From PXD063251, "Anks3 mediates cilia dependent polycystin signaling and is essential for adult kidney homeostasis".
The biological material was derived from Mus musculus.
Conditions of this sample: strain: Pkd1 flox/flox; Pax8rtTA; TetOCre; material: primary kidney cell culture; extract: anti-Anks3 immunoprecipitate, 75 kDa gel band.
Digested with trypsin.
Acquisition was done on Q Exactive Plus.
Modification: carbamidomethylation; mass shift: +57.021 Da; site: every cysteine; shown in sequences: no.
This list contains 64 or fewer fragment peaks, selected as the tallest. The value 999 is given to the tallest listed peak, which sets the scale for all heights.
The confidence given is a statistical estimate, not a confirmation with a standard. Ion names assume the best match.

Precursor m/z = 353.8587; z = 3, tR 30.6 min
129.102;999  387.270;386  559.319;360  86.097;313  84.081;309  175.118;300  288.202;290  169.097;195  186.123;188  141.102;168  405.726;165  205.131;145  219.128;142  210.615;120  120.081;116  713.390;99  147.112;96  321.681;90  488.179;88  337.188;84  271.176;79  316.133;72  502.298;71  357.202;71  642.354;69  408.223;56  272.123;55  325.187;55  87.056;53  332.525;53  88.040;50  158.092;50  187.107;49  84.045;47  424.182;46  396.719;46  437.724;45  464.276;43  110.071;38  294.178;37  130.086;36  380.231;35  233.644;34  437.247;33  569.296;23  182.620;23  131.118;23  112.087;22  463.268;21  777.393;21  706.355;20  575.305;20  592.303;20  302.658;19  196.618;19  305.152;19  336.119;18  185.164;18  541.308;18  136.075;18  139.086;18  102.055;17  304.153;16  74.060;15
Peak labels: 175.118 is y1+ +R, 288.202 is y2+ +L, 387.270 is y3+ +V, 502.298 is y4+ +D, 559.319 is y5+ +G, 706.355 is y6+ +M(ox), 777.393 is y7+ +A, 437.724 is y8++ +P, 186.123 is b2+ +GK, 158.092 is y1-NH3+, 271.176 is y2-NH3+, 541.308 is y5-H2O+, 642.354 is y6-CH4SO+, 713.390 is y7-CH4SO+, 405.726 is y8-CH4SO++, 169.097 is b2-NH3+, 337.188 is b4-NH3+, 437.247 is b5-CH4SO+, 332.525 is p-CH4SO+++, 272.123 is int(GDV), 316.133 is int(PAM(ox)), 488.179 is int(PAM(ox)GD), 84.081 is immonium K-NH3, 86.097 is immonium L/I, 88.040 is immonium D, 112.087 is immonium R-NH3
Call: GKPAM(ox)GDVLR (99%)
Monoisotopic mass: 1058.5543 Da
Bond coverage: 8 of 9
Source protein: FMR1-interacting protein NUFIP2 (Nufip2, Q5F2E7)
Protein positions: 292-301
Organism: Mus musculus
Observed mass: 1058.554 Da
Residues the ladder does not order: G1-K2